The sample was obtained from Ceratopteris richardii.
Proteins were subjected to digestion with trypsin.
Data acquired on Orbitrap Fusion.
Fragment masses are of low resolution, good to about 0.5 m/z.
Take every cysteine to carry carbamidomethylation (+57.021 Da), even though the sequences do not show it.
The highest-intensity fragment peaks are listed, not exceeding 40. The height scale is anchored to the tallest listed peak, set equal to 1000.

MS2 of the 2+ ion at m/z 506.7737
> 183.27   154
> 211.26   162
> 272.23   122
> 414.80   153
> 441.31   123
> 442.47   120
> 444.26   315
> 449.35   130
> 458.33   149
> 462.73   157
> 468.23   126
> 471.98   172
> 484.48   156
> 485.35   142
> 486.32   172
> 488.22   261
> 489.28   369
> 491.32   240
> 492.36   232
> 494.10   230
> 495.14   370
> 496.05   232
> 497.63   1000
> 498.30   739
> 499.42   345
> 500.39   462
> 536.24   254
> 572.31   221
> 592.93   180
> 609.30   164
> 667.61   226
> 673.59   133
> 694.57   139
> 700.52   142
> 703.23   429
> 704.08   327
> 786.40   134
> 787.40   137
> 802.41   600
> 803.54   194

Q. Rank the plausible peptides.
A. PLVMWNPR (prob. 99%)

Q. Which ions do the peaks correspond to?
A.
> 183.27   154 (a2)
> 211.26   162 (b2)
> 272.23   122 (y2)
> 414.80   153 (unknown)
> 441.31   123 (b4)
> 442.47   120 (unknown)
> 444.26   315 (unknown)
> 449.35   130 (unknown)
> 458.33   149 (y7(2+))
> 462.73   157 (unknown)
> 468.23   126 (unknown)
> 471.98   172 (unknown)
> 484.48   156 (unknown)
> 485.35   142 (unknown)
> 486.32   172 (unknown)
> 488.22   261 (unknown)
> 489.28   369 (unknown)
> 491.32   240 (unknown)
> 492.36   232 (unknown)
> 494.10   230 (unknown)
> 495.14   370 (unknown)
> 496.05   232 (unknown)
> 497.63   1000 (prec-H2O(2+))
> 498.30   739 (unknown)
> 499.42   345 (unknown)
> 500.39   462 (unknown)
> 536.24   254 (unknown)
> 572.31   221 (y4)
> 592.93   180 (unknown)
> 609.30   164 (b5-H2O)
> 667.61   226 (unknown)
> 673.59   133 (unknown)
> 694.57   139 (unknown)
> 700.52   142 (unknown)
> 703.23   429 (y5)
> 704.08   327 (unknown)
> 786.40   134 (unknown)
> 787.40   137 (unknown)
> 802.41   600 (y6)
> 803.54   194 (y6 13C)